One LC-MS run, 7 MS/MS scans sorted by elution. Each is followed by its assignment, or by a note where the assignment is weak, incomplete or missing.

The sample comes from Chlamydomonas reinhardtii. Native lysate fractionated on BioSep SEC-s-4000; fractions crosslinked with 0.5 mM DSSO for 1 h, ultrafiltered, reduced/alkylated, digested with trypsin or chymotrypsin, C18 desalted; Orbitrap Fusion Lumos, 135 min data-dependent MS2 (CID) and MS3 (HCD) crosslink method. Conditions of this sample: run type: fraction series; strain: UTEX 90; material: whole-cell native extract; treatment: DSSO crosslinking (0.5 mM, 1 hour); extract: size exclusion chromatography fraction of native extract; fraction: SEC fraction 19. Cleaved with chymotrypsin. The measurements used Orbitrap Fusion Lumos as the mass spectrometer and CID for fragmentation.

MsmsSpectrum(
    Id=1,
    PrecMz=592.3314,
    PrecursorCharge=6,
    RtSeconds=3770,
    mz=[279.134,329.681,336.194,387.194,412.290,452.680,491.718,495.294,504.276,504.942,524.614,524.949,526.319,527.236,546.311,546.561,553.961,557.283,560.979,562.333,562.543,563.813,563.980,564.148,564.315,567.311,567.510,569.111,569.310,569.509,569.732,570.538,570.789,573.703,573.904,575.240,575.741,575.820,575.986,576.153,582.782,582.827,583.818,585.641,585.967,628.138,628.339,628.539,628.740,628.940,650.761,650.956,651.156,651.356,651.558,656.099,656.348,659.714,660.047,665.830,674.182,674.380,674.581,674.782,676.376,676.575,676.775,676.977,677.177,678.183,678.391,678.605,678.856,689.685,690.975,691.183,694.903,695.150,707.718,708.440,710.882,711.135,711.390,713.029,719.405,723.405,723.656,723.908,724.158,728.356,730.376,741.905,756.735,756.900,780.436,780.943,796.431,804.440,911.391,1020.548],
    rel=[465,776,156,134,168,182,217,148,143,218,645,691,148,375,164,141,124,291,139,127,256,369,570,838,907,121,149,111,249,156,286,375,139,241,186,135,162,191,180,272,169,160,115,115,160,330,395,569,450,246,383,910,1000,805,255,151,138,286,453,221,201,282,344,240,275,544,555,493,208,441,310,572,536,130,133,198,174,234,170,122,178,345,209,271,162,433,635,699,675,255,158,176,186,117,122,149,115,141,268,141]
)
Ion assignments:
m/z 495.294: y4
m/z 329.681: y5²⁺ +Y
m/z 387.194: y6²⁺ +D
m/z 665.830: y11²⁺
m/z 524.614: y13³⁺ +IK
m/z 563.813: y31⁶⁺
m/z 412.290: b4
m/z 708.440: b8
m/z 659.714: b20³⁺
m/z 524.949: y13³⁺ 13C
m/z 563.980: y31⁶⁺ 13C
m/z 564.148: y31⁶⁺ 13C2
m/z 564.315: y31⁶⁺ 13C3
m/z 660.047: b20³⁺ 13C
Proposed peptides:
  VAKIGAPAPKFKAQAVVNGEIKEISLDDYKGKY via the M+1 peak, probability 60%

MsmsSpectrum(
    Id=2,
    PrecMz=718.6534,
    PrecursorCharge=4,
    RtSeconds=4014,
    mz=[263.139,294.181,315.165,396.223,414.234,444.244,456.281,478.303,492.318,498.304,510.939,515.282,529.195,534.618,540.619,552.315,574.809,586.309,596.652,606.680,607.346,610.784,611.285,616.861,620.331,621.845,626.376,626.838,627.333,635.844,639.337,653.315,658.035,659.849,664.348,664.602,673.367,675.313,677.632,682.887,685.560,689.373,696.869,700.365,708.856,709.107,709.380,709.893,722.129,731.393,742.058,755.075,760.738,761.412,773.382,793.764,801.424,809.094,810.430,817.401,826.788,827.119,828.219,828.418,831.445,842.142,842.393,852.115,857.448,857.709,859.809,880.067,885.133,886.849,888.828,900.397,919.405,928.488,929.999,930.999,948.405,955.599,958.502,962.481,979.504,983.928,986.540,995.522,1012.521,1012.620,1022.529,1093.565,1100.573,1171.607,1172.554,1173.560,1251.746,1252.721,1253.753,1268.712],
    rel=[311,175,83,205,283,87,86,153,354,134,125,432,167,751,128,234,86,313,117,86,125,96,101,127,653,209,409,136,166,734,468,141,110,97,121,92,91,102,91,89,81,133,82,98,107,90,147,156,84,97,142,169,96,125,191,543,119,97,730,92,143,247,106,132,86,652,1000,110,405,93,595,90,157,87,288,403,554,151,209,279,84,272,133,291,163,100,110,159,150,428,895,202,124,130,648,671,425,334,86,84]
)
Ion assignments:
m/z 294.181: y2 +KF
m/z 492.318: y4 +VV
m/z 955.599: y9
m/z 478.303: y9²⁺
m/z 1012.620: y10 +G
m/z 1251.746: y13 +PAA
m/z 626.376: y13²⁺
m/z 810.430: b18²⁺
m/z 540.619: b18³⁺
m/z 596.652: b20³⁺ +PA
m/z 929.999: b21²⁺ +A
m/z 620.331: b21³⁺
m/z 958.502: b22²⁺ +G
m/z 639.337: b22³⁺
m/z 760.738: b26³⁺
m/z 793.764: b27³⁺ +V
m/z 826.788: b28³⁺ +V
m/z 859.809: b29³⁺ +V
m/z 498.304: y10-NH3²⁺
m/z 801.424: b18-H2O²⁺
m/z 315.165: internal AAAT
m/z 827.119: b28³⁺ 13C
Proposed peptides:
  RPKLDADAAPGAAAAATAPAAGPPVAVVVKF via the M+1 peak, probability 90%
Formula: C130H212N36O37

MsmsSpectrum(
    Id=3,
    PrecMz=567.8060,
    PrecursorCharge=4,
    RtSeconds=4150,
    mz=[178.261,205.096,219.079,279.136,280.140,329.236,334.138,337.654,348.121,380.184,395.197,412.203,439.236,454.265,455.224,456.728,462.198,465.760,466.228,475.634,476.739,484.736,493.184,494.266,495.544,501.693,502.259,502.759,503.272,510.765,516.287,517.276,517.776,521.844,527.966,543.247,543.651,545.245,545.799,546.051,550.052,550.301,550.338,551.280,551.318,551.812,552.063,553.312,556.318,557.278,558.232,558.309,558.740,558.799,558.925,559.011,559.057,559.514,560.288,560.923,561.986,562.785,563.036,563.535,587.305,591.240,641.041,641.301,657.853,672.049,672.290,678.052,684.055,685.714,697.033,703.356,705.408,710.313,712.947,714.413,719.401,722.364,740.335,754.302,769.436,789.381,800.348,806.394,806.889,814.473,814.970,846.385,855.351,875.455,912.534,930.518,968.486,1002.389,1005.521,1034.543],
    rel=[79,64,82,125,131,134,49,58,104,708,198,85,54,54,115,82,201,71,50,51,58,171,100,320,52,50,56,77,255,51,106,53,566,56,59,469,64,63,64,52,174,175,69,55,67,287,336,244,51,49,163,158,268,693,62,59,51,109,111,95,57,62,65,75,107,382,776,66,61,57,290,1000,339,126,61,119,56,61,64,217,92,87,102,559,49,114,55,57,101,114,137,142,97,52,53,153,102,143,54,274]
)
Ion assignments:
m/z 329.236: y6²⁺
m/z 714.413: y13²⁺
m/z 814.473: y15²⁺ +SL
m/z 912.534: y17²⁺ +PV
m/z 641.041: y18³⁺ +P
m/z 684.055: y19³⁺ +E
m/z 550.052: y20⁴⁺ +M(ox)
m/z 219.079: b2 +AM(ox)
m/z 348.121: b3 +E
m/z 641.301: b6 +PPV
m/z 806.394: b15²⁺
m/z 705.408: y13-H2O²⁺
m/z 710.313: b7-H2O
m/z 551.812: p-CH4SO⁴⁺
m/z 550.301: y20⁴⁺ 13C
m/z 552.063: p-CH4SO⁴⁺ 13C
m/z 806.889: b15²⁺ 13C
m/z 814.970: y15²⁺ 13C
Proposed peptides:
  AM(ox)EPPVSLAAEDIRDAKVKVL, probability 60%

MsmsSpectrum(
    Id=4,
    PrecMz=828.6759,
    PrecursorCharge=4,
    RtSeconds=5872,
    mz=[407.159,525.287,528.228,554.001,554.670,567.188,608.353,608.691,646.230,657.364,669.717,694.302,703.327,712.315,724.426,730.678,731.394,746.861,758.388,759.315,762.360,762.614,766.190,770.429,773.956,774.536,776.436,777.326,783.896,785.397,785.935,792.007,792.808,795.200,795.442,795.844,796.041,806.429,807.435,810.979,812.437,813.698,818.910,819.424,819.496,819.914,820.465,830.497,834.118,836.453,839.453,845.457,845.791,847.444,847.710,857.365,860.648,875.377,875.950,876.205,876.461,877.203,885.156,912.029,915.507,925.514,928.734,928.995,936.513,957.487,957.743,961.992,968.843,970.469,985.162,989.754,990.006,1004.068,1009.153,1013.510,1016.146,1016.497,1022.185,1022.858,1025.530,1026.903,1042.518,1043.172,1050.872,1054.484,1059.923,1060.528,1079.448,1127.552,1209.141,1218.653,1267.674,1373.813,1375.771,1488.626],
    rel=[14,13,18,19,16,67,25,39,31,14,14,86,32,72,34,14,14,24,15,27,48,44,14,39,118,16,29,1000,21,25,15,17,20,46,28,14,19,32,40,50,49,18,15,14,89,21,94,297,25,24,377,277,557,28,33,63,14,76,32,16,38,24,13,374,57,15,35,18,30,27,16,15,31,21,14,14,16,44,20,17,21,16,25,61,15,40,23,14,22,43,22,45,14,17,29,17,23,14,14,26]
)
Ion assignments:
m/z 407.159: y3 +C(cam)DL
m/z 567.188: y4 +C(cam)
m/z 777.326: y6 +PI
m/z 1488.626: y13
m/z 724.426: b14²⁺
m/z 773.956: b15²⁺ +V
m/z 830.497: b16²⁺ +L
m/z 554.001: b16³⁺
m/z 912.029: b17²⁺ +Y
m/z 608.353: b17³⁺
m/z 1004.068: b19²⁺ +PS
m/z 669.717: b19³⁺
m/z 812.437: b23³⁺
m/z 1267.674: b24²⁺ +V
m/z 845.457: b24³⁺
m/z 915.507: b26³⁺ +PI
m/z 968.843: b27³⁺ +C(cam)
m/z 1022.185: b28³⁺ +C(cam)
m/z 1060.528: b29³⁺ +D
m/z 759.315: y6-H2O
m/z 1209.141: b23-H2O²⁺
m/z 528.228: internal PEDSV
m/z 646.230: internal PIC(cam)C(cam)D
m/z 608.691: b17³⁺ 13C
m/z 845.791: b24³⁺ 13C
Proposed peptides:
  ISRVPPAADALRSLVLYPSPEDSVPIC(cam)C(cam)DL via the M+1 peak, probability 90%
Formula: C145H236N38O46S2

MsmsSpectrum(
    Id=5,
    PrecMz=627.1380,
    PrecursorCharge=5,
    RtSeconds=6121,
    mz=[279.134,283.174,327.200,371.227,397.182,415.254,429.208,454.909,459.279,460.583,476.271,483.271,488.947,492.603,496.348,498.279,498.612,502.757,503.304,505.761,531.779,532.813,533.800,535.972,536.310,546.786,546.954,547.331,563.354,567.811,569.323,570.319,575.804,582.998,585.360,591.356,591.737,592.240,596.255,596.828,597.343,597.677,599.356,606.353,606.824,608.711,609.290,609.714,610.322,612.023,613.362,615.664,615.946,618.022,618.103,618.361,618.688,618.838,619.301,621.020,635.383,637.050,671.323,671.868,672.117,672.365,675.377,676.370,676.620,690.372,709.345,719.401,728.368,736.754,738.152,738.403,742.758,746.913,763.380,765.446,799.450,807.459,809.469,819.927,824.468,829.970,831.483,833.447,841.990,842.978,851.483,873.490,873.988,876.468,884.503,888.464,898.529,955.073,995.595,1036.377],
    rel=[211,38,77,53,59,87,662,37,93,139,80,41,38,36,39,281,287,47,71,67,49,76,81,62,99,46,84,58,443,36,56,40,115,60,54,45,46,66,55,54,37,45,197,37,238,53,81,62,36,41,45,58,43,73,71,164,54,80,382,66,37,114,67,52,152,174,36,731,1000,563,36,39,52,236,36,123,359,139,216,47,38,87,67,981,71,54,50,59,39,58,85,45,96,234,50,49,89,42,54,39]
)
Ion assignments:
m/z 671.323: y12²⁺
m/z 763.380: y14²⁺ +AL
m/z 819.927: y15²⁺ +I
m/z 546.954: y15³⁺
m/z 876.468: y16²⁺ +I
m/z 429.208: b4
m/z 533.800: b10²⁺
m/z 569.323: b11²⁺ +A
m/z 690.372: b13²⁺ +NQ
m/z 460.583: b13³⁺
m/z 746.913: b14²⁺ +I
m/z 498.279: b14³⁺
m/z 535.972: b15³⁺ +I
m/z 597.343: b17³⁺ +AL
m/z 738.403: b14-NH3²⁺
m/z 829.970: b16-H2O²⁺
m/z 498.612: b14³⁺ 13C
m/z 536.310: b15³⁺ 13C
m/z 597.677: b17³⁺ 13C
Proposed peptides:
  NAKDPRLTAVANQIIALIISDHVHVGDSY via the M+1 peak, probability 55%

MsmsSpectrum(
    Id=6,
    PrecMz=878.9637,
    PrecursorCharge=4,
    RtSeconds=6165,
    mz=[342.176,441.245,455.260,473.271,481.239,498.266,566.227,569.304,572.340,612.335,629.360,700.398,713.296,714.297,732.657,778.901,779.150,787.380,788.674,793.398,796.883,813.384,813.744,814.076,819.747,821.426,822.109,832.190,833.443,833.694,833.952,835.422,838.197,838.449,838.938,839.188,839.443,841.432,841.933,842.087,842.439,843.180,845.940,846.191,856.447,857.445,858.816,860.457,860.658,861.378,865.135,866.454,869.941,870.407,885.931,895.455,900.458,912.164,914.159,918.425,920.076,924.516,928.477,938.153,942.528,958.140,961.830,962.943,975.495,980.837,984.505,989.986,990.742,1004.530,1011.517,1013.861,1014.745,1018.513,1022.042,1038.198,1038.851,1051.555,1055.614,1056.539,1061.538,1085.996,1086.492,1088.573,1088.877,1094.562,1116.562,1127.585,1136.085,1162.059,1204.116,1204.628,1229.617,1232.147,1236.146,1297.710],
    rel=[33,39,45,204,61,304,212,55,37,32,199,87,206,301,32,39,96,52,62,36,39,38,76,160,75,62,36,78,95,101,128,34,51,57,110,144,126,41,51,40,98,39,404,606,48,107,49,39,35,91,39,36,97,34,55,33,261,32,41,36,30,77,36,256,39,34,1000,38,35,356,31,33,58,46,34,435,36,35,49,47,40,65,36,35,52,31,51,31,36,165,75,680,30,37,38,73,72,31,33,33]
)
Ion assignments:
m/z 473.271: y4
m/z 572.340: y5 +V
m/z 629.360: y6 +G
m/z 700.398: y7 +A
m/z 942.528: y9 +EL
m/z 1055.614: y10 +L
m/z 1297.710: y27²⁺
m/z 918.425: b8
m/z 885.931: b18²⁺
m/z 819.747: b25³⁺
m/z 857.445: b26³⁺ +L
m/z 900.458: b27³⁺ +E
m/z 938.153: b28³⁺ +L
m/z 961.830: b29³⁺ +A
m/z 980.837: b30³⁺ +G
m/z 1013.861: b31³⁺ +V
m/z 1056.539: b32³⁺ +Q
m/z 1094.562: b33³⁺ +N
m/z 1127.585: b34³⁺ +V
m/z 455.260: y4-H2O
m/z 612.335: y6-NH3
m/z 924.516: y9-H2O
m/z 342.176: internal VQN
m/z 441.245: internal VQNV
Proposed peptides:
  NAARC(cam)VM(ox)VPAADGTGVLAGSSIRSVLELAGVQNVL via the M+1 peak, probability 90%
Formula: C148H255N45O49S2

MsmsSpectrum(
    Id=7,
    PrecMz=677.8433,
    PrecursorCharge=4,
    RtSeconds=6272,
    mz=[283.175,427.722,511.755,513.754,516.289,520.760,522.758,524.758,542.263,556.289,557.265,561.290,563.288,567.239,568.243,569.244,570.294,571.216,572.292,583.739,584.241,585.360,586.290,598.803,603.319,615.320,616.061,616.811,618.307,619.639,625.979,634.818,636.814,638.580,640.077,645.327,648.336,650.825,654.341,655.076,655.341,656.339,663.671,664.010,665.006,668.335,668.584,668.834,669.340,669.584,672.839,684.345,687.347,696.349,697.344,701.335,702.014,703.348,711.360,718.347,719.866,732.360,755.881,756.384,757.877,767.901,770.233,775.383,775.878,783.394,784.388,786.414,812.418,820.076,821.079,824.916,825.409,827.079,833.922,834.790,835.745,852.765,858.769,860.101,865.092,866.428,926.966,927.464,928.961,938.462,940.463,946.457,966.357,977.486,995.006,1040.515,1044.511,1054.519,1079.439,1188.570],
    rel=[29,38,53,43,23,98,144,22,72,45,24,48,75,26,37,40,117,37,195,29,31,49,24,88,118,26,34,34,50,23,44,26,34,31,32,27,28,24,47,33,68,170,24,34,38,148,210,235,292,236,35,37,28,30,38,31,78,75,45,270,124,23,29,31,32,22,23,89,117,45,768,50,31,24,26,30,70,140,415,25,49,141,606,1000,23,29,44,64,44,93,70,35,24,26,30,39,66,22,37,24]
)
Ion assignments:
m/z 516.289: y4
m/z 603.319: y5 +S
m/z 718.347: y6 +D
m/z 946.457: y8 +DL
m/z 542.263: y9²⁺ +H
m/z 598.803: y10²⁺ +L
m/z 655.341: y11²⁺ +L
m/z 719.866: y12²⁺ +E
m/z 784.388: y13²⁺ +E
m/z 833.922: y14²⁺ +V
m/z 556.289: y14³⁺
m/z 926.966: y15²⁺ +W
m/z 618.307: y15³⁺
m/z 977.486: y16²⁺ +T
m/z 684.345: y17³⁺ +P
m/z 865.092: y22³⁺
m/z 557.265: b5
m/z 656.339: b6 +V
m/z 427.722: b8²⁺ +PT
m/z 1040.515: b9 +W
m/z 520.760: b9²⁺
m/z 570.294: b10²⁺ +V
m/z 634.818: b11²⁺ +E
m/z 755.881: b13²⁺ +EL
m/z 812.418: b14²⁺ +L
m/z 938.462: b16²⁺ +HD
m/z 625.979: b16³⁺
m/z 995.006: b17²⁺ +L
m/z 663.671: b17³⁺
m/z 702.014: b18³⁺ +D
m/z 858.769: b22³⁺
m/z 586.290: y5-NH3
m/z 711.360: y12-NH3²⁺
m/z 775.383: y13-H2O²⁺
m/z 775.878: y13-NH3²⁺
m/z 824.916: y14-H2O²⁺
m/z 825.409: y14-NH3²⁺
m/z 511.755: b9-H2O²⁺
m/z 561.290: b10-H2O²⁺
m/z 672.839: p-H2O⁴⁺
m/z 664.010: b17³⁺ 13C
m/z 756.384: b13²⁺ 13C
m/z 927.464: y15²⁺ 13C
Proposed peptides:
  IDGRDVPTWVEELLHDLDSRQVN via the M+2 peak, probability 90%
Formula: C117H184N34O40